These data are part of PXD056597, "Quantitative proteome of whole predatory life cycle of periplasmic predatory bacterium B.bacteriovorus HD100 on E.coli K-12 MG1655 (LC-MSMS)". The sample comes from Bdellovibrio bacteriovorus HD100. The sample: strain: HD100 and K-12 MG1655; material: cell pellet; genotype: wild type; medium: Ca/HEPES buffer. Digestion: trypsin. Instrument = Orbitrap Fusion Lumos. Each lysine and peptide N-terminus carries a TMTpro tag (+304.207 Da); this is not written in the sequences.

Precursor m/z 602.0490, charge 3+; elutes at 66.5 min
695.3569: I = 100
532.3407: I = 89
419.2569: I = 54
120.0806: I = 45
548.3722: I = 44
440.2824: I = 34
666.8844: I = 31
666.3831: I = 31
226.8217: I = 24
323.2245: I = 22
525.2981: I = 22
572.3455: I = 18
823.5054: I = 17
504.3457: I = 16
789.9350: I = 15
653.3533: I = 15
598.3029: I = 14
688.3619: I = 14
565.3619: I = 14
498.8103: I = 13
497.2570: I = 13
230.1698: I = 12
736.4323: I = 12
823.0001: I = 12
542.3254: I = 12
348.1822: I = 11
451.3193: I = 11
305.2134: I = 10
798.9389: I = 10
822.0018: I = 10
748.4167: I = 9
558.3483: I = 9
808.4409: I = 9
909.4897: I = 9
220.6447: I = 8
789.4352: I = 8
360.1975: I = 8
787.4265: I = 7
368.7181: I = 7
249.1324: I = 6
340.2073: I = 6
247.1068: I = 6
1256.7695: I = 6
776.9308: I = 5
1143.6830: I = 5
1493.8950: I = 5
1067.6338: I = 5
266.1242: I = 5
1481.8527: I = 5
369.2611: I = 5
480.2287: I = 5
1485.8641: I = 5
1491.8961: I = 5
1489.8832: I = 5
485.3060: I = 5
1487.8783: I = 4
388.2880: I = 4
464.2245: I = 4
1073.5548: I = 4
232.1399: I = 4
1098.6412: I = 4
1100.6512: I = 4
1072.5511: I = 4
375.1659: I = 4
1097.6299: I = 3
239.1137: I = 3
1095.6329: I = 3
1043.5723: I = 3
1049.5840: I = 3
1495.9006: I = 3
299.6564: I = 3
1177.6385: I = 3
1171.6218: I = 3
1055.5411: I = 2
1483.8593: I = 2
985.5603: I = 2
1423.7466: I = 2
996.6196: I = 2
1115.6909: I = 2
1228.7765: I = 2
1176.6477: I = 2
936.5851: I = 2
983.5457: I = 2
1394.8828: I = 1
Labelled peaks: 451.3193 (y1 +K), 548.3722 (y2 +P), 936.5851 (y5 +QFL), 1067.6338 (y6 +M), 369.2611 (b1++ +K), 996.6196 (b3 +MQ), 498.8103 (b3++), 1143.6830 (b4 +F), 572.3455 (b4++), 1256.7695 (b5 +L), 1115.6909 (a4), 1228.7765 (a5), 120.0806 (immonium F), 305.2134 (tag ion)
Leading candidate: KMQFLPK
How sure: 98%
PTMs: only the fixed ones
Calculated mass: 1803.1262 Da
Precursor error: -0.6 ppm
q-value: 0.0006
Source protein: Acyl-coenzyme A dehydrogenase (Bd2174, Q6ML47)
Residues: 88-94
Species: Bdellovibrio bacteriovorus
Observed mass: 1803.125 Da
Order not fixed by the main ion series: none